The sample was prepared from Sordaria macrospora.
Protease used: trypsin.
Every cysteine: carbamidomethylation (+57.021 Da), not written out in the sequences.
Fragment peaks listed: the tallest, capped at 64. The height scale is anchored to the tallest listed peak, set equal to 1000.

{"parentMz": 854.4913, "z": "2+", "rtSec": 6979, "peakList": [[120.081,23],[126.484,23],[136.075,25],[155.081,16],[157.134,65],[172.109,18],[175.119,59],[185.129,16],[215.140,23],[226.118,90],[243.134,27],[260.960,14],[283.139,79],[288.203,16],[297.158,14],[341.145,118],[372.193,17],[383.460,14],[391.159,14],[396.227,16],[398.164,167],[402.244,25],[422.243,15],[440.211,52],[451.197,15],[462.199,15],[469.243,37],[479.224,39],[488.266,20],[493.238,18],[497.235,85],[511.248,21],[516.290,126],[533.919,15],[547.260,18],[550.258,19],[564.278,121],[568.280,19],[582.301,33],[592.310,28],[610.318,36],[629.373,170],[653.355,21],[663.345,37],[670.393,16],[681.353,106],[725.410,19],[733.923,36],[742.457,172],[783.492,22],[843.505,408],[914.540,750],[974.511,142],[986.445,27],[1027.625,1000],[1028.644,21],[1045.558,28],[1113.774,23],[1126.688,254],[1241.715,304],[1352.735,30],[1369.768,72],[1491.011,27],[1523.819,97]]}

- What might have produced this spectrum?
  AIGPQDVLATLLNNLR [0.99]

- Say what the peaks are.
  155.081 -> int GP, 157.134 -> a2, 175.119 -> y1, 185.129 -> b2, 215.140 -> int TL, 226.118 -> int PQ, 283.139 -> int GPQ, 288.203 -> y2, 341.145 -> int PQD, 398.164 -> int GPQD, 402.244 -> y3, 440.211 -> int PQDV, 516.290 -> y4, 564.278 -> b6-H2O, 629.373 -> y5, 663.345 -> b7-H2O, 681.353 -> b7, 725.410 -> y13-NH3++, 733.923 -> y13++, 742.457 -> y6, 843.505 -> y7, 914.540 -> y8, 1027.625 -> y9, 1126.688 -> y10, 1241.715 -> y11, 1352.735 -> y12-NH3, 1369.768 -> y12